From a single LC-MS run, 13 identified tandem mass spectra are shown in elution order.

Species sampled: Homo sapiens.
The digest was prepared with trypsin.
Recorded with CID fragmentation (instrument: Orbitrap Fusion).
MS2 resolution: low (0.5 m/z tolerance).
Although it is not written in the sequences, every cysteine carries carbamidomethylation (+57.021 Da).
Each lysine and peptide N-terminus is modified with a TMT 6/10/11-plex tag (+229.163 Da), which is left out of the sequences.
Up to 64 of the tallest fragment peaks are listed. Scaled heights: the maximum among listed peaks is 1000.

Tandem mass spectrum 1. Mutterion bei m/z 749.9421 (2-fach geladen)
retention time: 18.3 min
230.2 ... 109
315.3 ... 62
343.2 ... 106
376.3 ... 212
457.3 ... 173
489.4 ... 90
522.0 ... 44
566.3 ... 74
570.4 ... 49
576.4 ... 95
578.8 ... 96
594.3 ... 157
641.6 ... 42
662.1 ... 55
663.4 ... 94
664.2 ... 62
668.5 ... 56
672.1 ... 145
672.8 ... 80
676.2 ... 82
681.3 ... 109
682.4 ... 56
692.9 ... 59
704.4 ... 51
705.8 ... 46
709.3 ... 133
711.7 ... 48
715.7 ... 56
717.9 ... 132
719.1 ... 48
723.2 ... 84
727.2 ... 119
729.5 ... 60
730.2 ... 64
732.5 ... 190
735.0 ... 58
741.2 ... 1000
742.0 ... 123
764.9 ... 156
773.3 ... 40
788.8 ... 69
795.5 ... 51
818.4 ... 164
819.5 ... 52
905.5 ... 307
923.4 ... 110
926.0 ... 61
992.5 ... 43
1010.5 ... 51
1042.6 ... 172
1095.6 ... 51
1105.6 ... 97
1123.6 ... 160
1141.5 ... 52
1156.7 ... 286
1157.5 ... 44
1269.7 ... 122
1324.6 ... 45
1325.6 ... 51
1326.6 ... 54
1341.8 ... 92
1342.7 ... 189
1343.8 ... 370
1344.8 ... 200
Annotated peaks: 376.3 y1 | 489.4 y2 | 576.4 y3 | 704.4 y4 | 818.4 y5 | 905.5 y6 | 1042.6 y7 | 522.0 y7^2 | 1156.7 y8 | 578.8 y8^2 | 343.2 b1 | 457.3 b2 | 594.3 b3 | 681.3 b4 | 795.5 b5 | 923.4 b6 | 1010.5 b7 | 1123.6 b8 | 663.4 b4-H2O | 992.5 b7-H2O | 1105.6 b8-H2O | 315.3 a1 | 566.3 a3 | 1095.6 a8 | 741.2 precursor-H2O^2 | 682.4 b4 iso1 | 819.5 y5 iso1 | 1157.5 y8 iso1
What it could be:
- INHSNQSIK: 0.99
Mods: only the fixed ones | Calculated mass: 1497.8669 Da | Protein match: Armadillo repeat-containing protein 10 (ARMC10, Q8N2F6)

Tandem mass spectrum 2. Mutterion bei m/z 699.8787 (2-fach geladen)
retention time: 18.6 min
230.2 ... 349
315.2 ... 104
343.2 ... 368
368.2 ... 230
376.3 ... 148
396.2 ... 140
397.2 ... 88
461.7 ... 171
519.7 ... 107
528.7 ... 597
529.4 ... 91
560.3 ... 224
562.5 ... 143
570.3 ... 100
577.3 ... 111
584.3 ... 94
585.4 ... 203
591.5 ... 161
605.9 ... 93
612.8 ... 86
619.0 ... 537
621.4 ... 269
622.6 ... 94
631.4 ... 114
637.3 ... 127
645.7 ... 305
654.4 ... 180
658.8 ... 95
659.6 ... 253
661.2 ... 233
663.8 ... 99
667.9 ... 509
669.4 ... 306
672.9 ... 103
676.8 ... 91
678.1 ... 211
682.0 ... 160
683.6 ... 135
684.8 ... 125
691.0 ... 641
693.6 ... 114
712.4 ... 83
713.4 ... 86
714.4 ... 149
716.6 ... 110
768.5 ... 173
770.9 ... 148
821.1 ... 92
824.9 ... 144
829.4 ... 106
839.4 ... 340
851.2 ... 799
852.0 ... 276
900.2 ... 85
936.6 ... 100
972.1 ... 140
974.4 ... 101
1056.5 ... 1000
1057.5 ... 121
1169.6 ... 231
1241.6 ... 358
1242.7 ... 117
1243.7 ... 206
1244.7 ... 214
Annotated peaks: 631.4 y6 | 839.4 y8 | 768.5 b5 | 560.3 b3 or y5 | 691.0 precursor-H2O^2
What it could be:
- GCLHAATLNGR: 0.90
Mods: only the fixed ones | Calculated mass: 1397.7401 Da | Protein match: Chondroitin sulfate proteoglycan 4 (CSPG4, Q6UVK1)

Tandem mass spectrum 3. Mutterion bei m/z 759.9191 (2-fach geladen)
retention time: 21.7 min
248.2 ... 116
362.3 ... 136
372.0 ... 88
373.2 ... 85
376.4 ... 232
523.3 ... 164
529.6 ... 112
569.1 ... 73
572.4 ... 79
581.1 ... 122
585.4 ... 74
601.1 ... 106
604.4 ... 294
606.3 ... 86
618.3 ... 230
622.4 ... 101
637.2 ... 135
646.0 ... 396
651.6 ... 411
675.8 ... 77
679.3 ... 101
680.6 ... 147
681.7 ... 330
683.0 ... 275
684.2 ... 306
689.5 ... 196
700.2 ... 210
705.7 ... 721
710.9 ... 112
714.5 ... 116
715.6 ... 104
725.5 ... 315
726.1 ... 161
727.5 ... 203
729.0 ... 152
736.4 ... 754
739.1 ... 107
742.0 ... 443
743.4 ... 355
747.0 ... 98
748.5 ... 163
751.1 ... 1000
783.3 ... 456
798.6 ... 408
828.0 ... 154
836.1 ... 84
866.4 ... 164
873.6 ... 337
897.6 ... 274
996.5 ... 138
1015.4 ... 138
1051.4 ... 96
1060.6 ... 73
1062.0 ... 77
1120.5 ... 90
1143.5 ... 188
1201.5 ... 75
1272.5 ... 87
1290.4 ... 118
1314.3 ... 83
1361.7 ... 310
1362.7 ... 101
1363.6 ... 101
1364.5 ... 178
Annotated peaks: 376.4 y1 | 523.3 y2 | 622.4 y3 | 679.3 y4 | 736.4 y5 | 873.6 y6 | 783.3 b5 | 897.6 b7 | 996.5 b8 | 1143.5 b9 | 572.4 b9^2 | 604.4 y3-H2O | 1201.5 y9-NH3 | 618.3 a4 | 751.1 precursor-H2O^2
What it could be:
- ACNAHGGVFK: 0.99
Mods: only the fixed ones | Calculated mass: 1517.8179 Da | Protein match: Probable E3 ubiquitin-protein ligase HECTD4 (HECTD4, Q9Y4D8)

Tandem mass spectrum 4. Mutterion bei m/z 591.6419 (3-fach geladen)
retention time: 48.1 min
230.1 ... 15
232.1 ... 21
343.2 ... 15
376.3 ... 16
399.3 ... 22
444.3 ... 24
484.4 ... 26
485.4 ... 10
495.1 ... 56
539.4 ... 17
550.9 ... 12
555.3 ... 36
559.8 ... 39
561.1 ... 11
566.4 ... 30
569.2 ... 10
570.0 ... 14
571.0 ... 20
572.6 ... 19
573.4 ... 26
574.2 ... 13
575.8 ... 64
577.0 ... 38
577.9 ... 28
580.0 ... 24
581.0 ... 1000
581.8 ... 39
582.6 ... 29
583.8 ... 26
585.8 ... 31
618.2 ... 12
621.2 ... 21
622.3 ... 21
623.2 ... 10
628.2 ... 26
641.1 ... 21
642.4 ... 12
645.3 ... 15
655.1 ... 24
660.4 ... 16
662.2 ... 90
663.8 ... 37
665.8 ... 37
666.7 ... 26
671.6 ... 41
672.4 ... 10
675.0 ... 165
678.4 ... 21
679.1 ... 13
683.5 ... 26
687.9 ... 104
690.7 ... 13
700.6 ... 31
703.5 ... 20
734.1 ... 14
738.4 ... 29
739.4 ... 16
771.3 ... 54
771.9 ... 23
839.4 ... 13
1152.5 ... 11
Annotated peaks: 232.1 y2 | 484.4 y4 | 621.2 y5 | 700.6 y12^2 | 585.8 precursor-H2O^3 | 485.4 y4 iso1
What it could be:
- GSFTFQAALHHDGR: 0.90
Mods: only the fixed ones | Calculated mass: 1771.8957 Da | Protein match: Plexin domain-containing protein 1 (PLXDC1, Q8IUK5)

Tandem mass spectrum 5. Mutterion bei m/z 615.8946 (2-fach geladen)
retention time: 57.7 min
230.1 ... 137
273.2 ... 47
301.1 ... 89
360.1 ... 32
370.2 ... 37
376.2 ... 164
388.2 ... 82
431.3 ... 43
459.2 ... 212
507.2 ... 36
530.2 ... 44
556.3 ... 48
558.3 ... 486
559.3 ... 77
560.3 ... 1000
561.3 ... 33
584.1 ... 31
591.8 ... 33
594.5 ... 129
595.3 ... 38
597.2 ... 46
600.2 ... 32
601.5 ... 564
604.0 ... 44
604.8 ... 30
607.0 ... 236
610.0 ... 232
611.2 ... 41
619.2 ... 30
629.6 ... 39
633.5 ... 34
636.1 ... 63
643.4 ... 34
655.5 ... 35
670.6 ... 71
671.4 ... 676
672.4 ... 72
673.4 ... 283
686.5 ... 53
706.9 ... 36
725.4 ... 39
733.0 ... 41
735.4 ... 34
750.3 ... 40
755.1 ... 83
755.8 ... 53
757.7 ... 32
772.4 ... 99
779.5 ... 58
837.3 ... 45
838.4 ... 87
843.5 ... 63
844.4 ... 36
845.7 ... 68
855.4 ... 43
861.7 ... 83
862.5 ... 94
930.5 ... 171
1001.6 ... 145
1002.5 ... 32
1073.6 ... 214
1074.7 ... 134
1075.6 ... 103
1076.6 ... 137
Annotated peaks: 376.2 y1 | 560.3 y3 | 673.4 y4 | 772.4 y5 | 843.5 y6 | 930.5 y7 | 301.1 b1 | 388.2 b2 | 459.2 b3 | 558.3 b4 | 671.4 b5 | 855.4 b7 | 370.2 b2-H2O | 750.3 b6-H2O | 273.2 a1 | 360.1 a2 | 431.3 a3 | 643.4 a5 | 607.0 precursor-H2O^2 | 559.3 b4 iso1 | 561.3 y3 iso1 | 672.4 b5 iso1 | 844.4 y6 iso1
What it could be:
- ASAVIPSK: 0.99
Mods: only the fixed ones | Calculated mass: 1229.7749 Da | Protein match: Inter-alpha-trypsin inhibitor heavy chain H5 (ITIH5, Q86UX2)

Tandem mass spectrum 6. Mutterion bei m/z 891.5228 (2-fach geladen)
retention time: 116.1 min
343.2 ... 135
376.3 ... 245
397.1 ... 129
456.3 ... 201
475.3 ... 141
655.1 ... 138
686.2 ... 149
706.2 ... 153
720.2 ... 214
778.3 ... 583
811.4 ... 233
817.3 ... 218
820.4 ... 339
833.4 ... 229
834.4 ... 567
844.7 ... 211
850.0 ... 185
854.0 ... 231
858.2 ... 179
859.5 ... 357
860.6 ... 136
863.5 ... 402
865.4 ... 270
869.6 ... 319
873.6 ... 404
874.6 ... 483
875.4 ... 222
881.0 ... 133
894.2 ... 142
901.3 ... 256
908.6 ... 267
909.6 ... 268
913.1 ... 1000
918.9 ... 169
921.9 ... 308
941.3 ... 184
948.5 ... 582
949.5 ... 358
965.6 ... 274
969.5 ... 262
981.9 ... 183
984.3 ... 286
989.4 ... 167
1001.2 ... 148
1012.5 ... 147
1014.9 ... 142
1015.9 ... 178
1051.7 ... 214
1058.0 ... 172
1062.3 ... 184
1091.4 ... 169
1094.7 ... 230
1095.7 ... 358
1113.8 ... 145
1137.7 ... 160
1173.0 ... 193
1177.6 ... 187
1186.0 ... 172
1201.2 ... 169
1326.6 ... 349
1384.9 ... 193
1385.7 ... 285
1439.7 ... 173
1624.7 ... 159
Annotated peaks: 376.3 y1 | 834.4 y5 | 475.3 y6^2 | 1326.6 y9 | 1439.7 y10 | 343.2 b1 | 456.3 b2 | 833.4 b5 | 948.5 b6 | 1177.6 b8
What it could be:
- LITYLDQTTQK: 0.99
Mods: only the fixed ones | Calculated mass: 1781.0340 Da | Protein match: Cullin-4B (CUL4B, Q13620)

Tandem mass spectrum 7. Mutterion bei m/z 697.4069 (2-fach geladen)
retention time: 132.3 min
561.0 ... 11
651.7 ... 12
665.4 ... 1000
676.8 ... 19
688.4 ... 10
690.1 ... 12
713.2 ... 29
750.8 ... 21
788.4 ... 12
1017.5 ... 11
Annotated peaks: none
What it could be:
- M[Oxidation]ALEVVFLAR: 0.90
Mods: oxidation on M1 | Calculated mass: 1392.8002 Da | Protein match: Agrin (AGRN, O00468)

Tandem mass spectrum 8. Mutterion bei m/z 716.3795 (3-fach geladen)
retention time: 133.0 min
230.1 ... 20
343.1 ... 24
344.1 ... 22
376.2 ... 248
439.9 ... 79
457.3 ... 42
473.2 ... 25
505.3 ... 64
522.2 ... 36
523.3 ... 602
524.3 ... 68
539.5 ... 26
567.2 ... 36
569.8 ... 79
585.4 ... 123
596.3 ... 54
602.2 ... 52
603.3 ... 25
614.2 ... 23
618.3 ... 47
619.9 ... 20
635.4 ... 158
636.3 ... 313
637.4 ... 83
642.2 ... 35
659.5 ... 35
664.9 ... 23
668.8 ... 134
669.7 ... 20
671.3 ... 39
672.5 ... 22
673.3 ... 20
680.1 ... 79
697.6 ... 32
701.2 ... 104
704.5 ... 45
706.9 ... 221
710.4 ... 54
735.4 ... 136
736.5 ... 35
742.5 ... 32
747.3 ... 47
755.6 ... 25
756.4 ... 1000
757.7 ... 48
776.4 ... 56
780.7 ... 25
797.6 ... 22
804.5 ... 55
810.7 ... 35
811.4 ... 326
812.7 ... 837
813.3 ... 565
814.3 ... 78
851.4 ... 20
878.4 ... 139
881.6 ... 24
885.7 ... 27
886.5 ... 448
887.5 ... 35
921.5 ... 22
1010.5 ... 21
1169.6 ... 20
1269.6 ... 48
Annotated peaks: 376.2 y1 | 523.3 y2 | 636.3 y3 | 735.4 y4 | 921.5 y6 | 668.8 y10^2 | 742.5 y11^2 | 878.4 y14^2 | 567.2 b3 | 811.4 b5 | 1169.6 b8 | 585.4 b8^2 | 706.9 b11^2 | 756.4 b12^2 | 812.7 b13^2 | 886.5 b14^2 | 505.3 y2-H2O | 618.3 y3-H2O | 747.3 b12-H2O^2 | 524.3 y2 iso1 | 637.4 y3 iso1 | 736.5 y4 iso1
What it could be:
- YSSPFPCTGGEVIFK: 0.99
Mods: only the fixed ones | Calculated mass: 2146.1175 Da | Protein match: Netrin-4 (NTN4, Q9HB63)

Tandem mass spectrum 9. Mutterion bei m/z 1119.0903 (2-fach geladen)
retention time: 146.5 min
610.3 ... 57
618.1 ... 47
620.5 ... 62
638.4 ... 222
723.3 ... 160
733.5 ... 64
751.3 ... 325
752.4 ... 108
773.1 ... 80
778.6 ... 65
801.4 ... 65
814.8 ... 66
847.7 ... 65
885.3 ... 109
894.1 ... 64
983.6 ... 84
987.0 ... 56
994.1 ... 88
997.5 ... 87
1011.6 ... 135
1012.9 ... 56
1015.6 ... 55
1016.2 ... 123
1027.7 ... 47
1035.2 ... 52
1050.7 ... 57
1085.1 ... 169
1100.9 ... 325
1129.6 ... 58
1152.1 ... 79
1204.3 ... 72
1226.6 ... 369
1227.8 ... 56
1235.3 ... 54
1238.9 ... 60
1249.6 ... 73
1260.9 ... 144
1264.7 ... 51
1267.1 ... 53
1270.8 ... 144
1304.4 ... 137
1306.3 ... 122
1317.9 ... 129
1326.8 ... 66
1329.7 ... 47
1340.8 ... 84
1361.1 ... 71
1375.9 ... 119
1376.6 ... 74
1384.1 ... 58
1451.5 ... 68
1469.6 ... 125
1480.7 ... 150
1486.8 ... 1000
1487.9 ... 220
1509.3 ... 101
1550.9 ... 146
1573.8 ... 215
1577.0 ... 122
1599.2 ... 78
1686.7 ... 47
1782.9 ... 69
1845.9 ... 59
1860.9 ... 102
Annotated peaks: 1015.6 y9 | 1129.6 y10 | 1226.6 y11 | 1486.8 y13 | 1860.9 y17 | 638.4 b4 | 751.3 b5 | 1011.6 b7 | 997.5 y9-H2O | 733.5 b5-H2O | 610.3 a4 | 983.6 a7 | 752.4 b5 iso1 | 1487.9 y13 iso1
What it could be:
- FSSSLPYPNNLNSVLAER: 0.90
Mods: only the fixed ones | Calculated mass: 2236.1691 Da | Protein match: Inhibitor of nuclear factor kappa-B kinase subunit beta (IKBKB, O14920)

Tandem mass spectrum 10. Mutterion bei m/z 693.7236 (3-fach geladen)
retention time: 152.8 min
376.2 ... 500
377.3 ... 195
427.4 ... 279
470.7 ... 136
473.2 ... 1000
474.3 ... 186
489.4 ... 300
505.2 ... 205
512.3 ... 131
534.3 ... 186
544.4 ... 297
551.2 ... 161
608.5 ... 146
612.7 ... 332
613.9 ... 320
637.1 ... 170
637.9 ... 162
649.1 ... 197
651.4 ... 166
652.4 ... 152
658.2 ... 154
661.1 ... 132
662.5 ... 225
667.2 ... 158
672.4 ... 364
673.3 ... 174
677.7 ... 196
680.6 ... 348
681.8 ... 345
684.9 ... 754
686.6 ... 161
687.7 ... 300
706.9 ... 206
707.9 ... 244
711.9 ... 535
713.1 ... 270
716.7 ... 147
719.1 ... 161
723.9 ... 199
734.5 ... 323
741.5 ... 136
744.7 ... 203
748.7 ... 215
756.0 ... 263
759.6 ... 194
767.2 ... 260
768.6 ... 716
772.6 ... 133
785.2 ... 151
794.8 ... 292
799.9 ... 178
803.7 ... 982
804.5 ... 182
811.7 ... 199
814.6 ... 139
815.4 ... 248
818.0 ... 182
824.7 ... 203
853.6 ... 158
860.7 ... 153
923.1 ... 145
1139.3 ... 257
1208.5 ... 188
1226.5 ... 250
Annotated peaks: 376.2 y1 | 473.2 y2 | 544.4 y3 | 853.6 y6 | 427.4 y6^2 | 470.7 y7^2 | 1226.5 b9 | 613.9 b9^2 | 662.5 b10^2 | 711.9 b11^2 | 768.6 b12^2 | 803.7 b13^2 | 794.8 y13^2 or b13-H2O^2 | 687.7 precursor-H2O^3 | 474.3 y2 iso1
What it could be:
- NFDFEGSLSPVIAPK: 0.90
Mods: only the fixed ones | Calculated mass: 2078.1454 Da | Protein match: Anaphase-promoting complex subunit 1 (ANAPC1, Q9H1A4)

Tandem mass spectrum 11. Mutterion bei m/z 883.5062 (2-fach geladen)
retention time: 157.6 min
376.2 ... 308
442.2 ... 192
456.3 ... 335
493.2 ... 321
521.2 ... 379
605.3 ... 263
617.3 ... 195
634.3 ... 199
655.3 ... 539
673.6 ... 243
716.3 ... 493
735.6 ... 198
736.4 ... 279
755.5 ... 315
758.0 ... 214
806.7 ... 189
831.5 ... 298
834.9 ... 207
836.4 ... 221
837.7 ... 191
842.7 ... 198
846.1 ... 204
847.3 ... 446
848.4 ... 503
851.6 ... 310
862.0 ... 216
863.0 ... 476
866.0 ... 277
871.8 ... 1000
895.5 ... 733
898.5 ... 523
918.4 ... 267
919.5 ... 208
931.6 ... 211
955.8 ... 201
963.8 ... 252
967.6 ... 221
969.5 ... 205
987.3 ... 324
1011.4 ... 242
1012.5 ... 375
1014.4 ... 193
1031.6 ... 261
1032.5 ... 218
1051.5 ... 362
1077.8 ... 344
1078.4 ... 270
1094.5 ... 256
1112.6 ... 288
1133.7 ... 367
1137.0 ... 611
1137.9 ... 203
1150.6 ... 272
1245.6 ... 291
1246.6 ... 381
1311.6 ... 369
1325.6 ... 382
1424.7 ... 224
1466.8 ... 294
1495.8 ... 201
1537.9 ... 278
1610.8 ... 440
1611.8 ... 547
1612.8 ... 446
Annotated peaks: 456.3 y4 | 755.5 y7 | 918.4 y8 | 1031.6 y9 | 1245.6 y11 | 521.2 b3 | 634.3 b4 | 735.6 b5 | 848.4 b6 | 1011.4 b7 | 493.2 a3 | 1466.8 a12 | 1032.5 y9 iso1
What it could be:
- AGYLTLYGIEALPR: 0.90
Mods: only the fixed ones | Calculated mass: 1764.9977 Da | Protein match: Prostacyclin synthase (PTGIS, Q16647)

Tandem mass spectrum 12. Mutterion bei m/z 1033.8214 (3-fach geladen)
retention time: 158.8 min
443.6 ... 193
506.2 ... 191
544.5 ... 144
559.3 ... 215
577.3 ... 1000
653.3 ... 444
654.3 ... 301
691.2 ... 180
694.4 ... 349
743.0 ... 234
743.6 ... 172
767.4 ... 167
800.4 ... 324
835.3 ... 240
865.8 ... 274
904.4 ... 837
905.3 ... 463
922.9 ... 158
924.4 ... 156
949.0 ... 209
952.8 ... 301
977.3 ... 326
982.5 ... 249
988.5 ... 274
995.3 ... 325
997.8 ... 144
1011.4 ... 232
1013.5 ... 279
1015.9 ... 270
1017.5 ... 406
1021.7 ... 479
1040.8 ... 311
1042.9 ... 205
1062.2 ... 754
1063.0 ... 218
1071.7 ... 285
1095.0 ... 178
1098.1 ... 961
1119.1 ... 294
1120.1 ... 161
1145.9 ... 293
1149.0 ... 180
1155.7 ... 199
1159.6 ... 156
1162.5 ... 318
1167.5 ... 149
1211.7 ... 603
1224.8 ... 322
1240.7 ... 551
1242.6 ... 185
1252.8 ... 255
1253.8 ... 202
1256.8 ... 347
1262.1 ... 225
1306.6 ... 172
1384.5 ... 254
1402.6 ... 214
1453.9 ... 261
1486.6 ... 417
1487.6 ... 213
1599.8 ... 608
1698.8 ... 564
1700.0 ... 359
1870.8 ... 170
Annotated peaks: 577.3 y5 | 691.2 y6 | 835.3 y8 | 995.3 y9 | 506.2 b2 | 653.3 b3 | 694.4 b9^2 | 1486.6 b10 | 1599.8 b11 | 800.4 b11^2 | 1698.8 b12 | 1262.1 b19^2 | 559.3 y5-H2O | 977.3 y9-H2O | 1487.6 b10 iso1
What it could be:
- YLFPGECQYVLVQDYCGSNPGTFR: 0.90
Mods: only the fixed ones | Calculated mass: 3098.4469 Da | Protein match: von Willebrand factor (VWF, P04275)

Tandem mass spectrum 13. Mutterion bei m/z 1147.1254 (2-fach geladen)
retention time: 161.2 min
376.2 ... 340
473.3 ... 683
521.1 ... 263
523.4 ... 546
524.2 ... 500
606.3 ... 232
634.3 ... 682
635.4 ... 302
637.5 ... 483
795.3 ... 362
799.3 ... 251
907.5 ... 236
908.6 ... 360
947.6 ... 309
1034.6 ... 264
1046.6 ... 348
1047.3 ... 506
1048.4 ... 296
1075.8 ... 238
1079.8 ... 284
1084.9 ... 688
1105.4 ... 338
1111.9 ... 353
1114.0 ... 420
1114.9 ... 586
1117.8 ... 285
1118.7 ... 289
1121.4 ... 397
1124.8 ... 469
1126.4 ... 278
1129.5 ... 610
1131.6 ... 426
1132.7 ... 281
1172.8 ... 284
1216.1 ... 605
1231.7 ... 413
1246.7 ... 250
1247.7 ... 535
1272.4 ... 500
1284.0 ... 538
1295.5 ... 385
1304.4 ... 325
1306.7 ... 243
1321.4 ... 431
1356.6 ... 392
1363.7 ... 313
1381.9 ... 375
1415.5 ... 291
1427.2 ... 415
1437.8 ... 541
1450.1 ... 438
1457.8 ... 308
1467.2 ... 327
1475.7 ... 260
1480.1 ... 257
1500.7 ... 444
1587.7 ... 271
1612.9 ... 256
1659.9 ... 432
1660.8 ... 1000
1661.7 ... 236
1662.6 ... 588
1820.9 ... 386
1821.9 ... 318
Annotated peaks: 376.2 y1 | 473.3 y2 | 907.5 y6 | 1117.8 y8 | 1246.7 y9 | 1475.7 y11 | 1659.9 y13 | 521.1 b3 | 634.3 b4 | 1047.3 b8 | 1820.9 b15 | 606.3 a4 | 635.4 b4 iso1 | 1048.4 b8 iso1 | 1821.9 b15 iso1
What it could be:
- FSGLPSNDEPILSFSPK: 0.90
Mods: only the fixed ones | Calculated mass: 2292.2407 Da | Protein match: Phosphatidylinositol 4-phosphate 3-kinase C2 domain-containing subunit alpha (PIK3C2A, O00443)